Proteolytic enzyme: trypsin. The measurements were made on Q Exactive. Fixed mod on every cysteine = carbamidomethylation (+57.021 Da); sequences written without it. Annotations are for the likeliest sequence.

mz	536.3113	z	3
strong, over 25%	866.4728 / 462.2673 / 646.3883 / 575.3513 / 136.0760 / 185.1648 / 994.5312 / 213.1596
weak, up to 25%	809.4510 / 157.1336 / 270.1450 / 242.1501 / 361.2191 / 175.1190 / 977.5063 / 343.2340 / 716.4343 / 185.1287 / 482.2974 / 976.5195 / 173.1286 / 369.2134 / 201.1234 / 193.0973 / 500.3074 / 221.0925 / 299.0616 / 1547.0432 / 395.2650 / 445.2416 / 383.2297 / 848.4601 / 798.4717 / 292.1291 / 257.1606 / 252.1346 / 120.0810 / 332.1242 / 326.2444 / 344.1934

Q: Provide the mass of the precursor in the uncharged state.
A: 1605.912 Da, obtained as 3 × (m/z − 1.00728).

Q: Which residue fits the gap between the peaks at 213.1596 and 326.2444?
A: Gap 113.0848: leucine or isoleucine (L/I), residue mass 113.0841.

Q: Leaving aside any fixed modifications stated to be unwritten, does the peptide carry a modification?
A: No reportable modification.

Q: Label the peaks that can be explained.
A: 175.1190 (y1 +R) | 361.2191 (y3 +SV) | 462.2673 (y4 +T) | 575.3513 (y5 +I) | 646.3883 (y6 +A) | 809.4510 (y7 +Y) | 866.4728 (y8 +G) | 994.5312 (y9 +Q) | 213.1596 (b2 +VL) | 326.2444 (b3 +L) | 500.3074 (b5 +SS) | 798.4717 (b8 +IQG) | 257.1606 (y2-NH3) | 344.1934 (y3-NH3) | 445.2416 (y4-NH3) | 848.4601 (y8-H2O) | 976.5195 (y9-H2O) | 977.5063 (y9-NH3) | 395.2650 (b4-H2O) | 482.2974 (b5-H2O) | 185.1648 (a2) | 157.1336 (AI-CO internal) | 173.1286 (LS-CO internal) | 185.1287 (AI internal) | 193.0973 (GY-CO internal) | 201.1234 (LS internal) | 221.0925 (GY internal) | 242.1501 (IQ internal) | 292.1291 (GYA internal) | 136.0760 (Imm-Y)

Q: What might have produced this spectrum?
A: VLLSSIQGYAITSVR, probability 99%

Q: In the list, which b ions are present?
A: b2, b3, b5 and b8.

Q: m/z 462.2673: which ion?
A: mz=462.2673; ion=y4; description=the last 4 residues (TSVR), charge 1+

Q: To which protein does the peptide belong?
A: DNA-directed RNA polymerase subunit alpha (rpoA, A0A0B7GX48, Treponema phagedenis), residues 50 to 64.

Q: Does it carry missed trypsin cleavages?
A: Zero missed sites.